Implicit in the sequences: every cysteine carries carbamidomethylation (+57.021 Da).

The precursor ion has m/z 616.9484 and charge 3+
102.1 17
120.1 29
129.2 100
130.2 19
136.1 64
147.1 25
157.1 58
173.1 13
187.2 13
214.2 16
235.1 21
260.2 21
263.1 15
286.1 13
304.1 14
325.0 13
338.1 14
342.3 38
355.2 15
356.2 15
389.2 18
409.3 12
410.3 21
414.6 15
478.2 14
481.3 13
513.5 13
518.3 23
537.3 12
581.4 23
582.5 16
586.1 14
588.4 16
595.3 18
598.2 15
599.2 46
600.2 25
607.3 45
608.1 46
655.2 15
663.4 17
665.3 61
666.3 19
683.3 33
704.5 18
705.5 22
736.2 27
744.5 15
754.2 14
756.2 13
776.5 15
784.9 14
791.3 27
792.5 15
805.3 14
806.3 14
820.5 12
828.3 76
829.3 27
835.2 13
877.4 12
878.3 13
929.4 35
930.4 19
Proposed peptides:
1. GVEGYGNDQTYFEEIK: very strong, 99%
Modifications: none
Elemental formula: C82H117N19O30
Theoretical neutral mass: 1847.8214 Da
Error: +1.1 ppm
Intensity explained: 39%
Cleavages seen: 9 of 15
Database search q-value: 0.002
Source protein: Transcription elongation factor SPT6 (Supt6h, Q62383)
Position in protein: 675-690
Precursor neutral mass: 1847.823 Da
Order not fixed by the main ion series: G1-V2, G4-Q9
Fragment annotation: 120.1 Imm-F, 129.2 a2 or y1-H2O, 136.1 Imm-Y, 147.1 y1, 157.1 b2, 260.2 y2, 286.1 b3, 389.2 y3, 478.2 a5, 518.3 y4, 665.3 y5, 828.3 y6, 829.3 y6 isotope, 929.4 y7, 930.4 y7 isotope

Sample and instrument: Sample species: Mus musculus. The sample: material: cells; treatment: bait: wild-type EGFP-ANKRD11. Enzyme used for proteolysis: trypsin. Fragmented by HCD. Expect fragment mass errors of up to 0.5 m/z.